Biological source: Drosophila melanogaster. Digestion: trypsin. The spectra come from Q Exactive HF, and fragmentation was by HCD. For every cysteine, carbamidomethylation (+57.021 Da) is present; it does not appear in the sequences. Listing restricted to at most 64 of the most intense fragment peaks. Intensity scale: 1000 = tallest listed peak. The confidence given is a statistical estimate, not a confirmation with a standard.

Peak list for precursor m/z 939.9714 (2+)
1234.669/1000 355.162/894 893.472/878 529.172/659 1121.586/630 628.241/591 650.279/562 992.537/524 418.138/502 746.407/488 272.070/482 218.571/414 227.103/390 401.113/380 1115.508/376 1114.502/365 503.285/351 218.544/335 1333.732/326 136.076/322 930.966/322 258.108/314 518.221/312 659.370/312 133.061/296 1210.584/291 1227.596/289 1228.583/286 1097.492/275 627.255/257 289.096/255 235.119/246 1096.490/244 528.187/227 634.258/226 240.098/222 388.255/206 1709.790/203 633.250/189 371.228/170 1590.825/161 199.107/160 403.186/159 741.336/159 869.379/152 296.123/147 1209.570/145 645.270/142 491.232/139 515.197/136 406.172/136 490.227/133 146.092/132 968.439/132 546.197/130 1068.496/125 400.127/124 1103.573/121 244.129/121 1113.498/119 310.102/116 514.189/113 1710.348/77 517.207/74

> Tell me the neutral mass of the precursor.
By the relation M = (m/z − 1.00728) × 2, M is 1877.928 Da.

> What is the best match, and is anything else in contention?
* QCEQVLEVFSGVDQLK (prob. 99%)

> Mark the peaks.
240.098 int. EQ-H2O, 244.129 int. SGV, 258.108 int. EQ, 272.070 b2-NH3, 289.096 b2, 371.228 y3-NH3, 388.255 y3, 400.127 b3-H2O, 401.113 b3-NH3, 418.138 b3, 503.285 y4, 517.207 int. CEQV, 528.187 b4-H2O, 529.172 b4-NH3, 546.197 b4, 627.255 b5-H2O, 628.241 b5-NH3, 645.270 b5, 659.370 y6, 746.407 y7, 869.379 b7-H2O, 893.472 y8, 930.966 precursor-H2O++, 968.439 b8-H2O, 992.537 y9, 1103.573 y10-H2O, 1115.508 b9-H2O, 1121.586 y10, 1234.669 y11, 1333.732 y12, 1590.825 y14

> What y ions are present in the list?
y3, y4, y6, y7, y8, y9, y10, y11, y12 and y14.

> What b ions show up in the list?
b2, b3, b4 and b5.

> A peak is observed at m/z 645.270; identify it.
At m/z 645.270: b5, corresponding to the first 5 residues (QCEQV), charge 1+.